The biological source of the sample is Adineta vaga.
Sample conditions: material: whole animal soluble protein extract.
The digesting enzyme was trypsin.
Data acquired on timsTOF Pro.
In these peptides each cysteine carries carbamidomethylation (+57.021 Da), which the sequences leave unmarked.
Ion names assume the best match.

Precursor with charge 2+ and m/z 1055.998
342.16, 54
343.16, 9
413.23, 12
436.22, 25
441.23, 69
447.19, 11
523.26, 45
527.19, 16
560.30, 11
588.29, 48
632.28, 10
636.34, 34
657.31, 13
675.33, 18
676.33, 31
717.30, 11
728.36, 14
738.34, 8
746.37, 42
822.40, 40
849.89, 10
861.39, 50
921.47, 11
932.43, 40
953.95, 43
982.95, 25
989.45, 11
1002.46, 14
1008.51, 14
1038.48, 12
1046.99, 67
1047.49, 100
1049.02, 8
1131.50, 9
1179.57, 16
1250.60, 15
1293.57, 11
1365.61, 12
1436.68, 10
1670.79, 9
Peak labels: y4+ 436.22, y5+ +S 523.26, y6+ +I 636.34, y8+ +GE 822.40, y9+ +V 921.47, y10+ +S 1008.51, y12+ +GN 1179.57, y13+ +A 1250.60, y15+ +AD 1436.68, y17+ +FS 1670.79, y19++ +HV 953.95, b3+ +FGH 342.16, b4+ +V 441.23, b5+ +F 588.29, b6+ +S 675.33, b7+ +A 746.37, b8+ +D 861.39, b9+ +A 932.43, b10+ +G 989.45, b15++ 738.34, b20++ 982.95, b6-H2O+ 657.31, b7-H2O+ 728.36, a4+ 413.23, a5+ 560.30, prec-H2O++ 1046.99, prec-NH3++ 1047.49
Matches:
1. FGHVFSADAGNSVGEISGMTK 99%
Molecular formula: C91H139N25O31S
Monoisotopic mass: 2109.9790 Da
Intensity explained: 84%
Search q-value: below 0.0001
Neutral mass: 2109.981 Da
Order not shown by the fragments: F1-G2, G14-E15, G18-T20